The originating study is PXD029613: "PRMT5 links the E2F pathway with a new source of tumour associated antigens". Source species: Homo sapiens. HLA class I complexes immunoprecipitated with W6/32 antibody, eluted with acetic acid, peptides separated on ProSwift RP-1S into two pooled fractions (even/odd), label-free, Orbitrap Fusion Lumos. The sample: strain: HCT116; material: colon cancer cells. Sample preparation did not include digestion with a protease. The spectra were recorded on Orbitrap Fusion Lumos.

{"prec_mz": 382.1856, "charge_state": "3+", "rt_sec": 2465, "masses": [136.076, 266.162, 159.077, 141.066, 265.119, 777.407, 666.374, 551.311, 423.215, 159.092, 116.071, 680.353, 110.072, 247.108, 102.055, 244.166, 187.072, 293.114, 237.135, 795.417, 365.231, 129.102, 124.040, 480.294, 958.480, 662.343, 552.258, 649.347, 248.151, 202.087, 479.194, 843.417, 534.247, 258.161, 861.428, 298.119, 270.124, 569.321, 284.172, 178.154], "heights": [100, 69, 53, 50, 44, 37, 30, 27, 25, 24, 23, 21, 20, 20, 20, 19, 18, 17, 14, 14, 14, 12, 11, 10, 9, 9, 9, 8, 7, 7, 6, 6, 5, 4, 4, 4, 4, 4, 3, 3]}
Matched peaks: {"y1+ +P": 116.071, "y2+ +K": 244.166, "y4+ +VH": 480.294, "y5+ +W": 666.374, "y6+ +E": 795.417, "y7+ +Y": 958.480, "b2+ +GE": 187.072, "y5-NH3+": 649.347, "y6-H2O+": 777.407, "a2+": 159.077, "int. VH": 237.135, "int. EY-CO": 265.119, "int. HK": 266.162, "int. EY": 293.114, "int. VHK": 365.231, "int. WVH": 423.215, "int. YEW": 479.194, "int. WVHK": 551.311, "int. EWVH": 552.258, "imm E": 102.055, "imm H": 110.072, "imm Y": 136.076, "imm W": 159.092}
Matches:
1. GEYEWVHKP [99%]
Molecular formula: C54H73N13O15
Calculated mass: 1143.5349 Da
Intensity explained: 78%
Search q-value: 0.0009
From protein: Ribosome production factor 1 (RPF1, Q9H9Y2)
Location: 329-337
Organism: Homo sapiens
Neutral mass: 1143.535 Da